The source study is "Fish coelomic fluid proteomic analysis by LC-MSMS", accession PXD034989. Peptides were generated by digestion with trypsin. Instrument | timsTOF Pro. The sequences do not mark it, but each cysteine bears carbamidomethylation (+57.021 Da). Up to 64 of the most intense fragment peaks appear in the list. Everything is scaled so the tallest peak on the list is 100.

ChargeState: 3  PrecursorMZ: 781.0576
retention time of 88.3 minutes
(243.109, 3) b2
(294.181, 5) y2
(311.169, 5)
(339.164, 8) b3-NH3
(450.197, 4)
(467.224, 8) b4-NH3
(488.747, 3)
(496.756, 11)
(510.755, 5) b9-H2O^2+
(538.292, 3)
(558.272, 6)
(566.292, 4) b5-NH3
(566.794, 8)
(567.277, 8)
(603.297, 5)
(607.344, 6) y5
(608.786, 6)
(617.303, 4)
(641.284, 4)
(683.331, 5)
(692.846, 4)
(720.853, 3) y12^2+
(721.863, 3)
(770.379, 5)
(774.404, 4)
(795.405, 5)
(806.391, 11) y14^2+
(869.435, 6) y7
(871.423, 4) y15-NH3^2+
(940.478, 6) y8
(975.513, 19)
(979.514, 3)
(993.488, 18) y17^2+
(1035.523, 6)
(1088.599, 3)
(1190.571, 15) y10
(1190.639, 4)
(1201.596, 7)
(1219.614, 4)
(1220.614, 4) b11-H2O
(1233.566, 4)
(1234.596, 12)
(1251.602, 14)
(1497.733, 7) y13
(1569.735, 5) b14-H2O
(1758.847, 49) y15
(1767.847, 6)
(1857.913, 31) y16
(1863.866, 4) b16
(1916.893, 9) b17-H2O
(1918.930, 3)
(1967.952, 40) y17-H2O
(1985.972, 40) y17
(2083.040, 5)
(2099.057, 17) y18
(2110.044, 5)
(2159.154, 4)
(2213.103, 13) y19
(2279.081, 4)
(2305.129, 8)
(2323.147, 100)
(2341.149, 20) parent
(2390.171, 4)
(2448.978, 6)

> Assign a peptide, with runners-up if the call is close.
QNIQVFNGHLSYADFEAIFK [confident]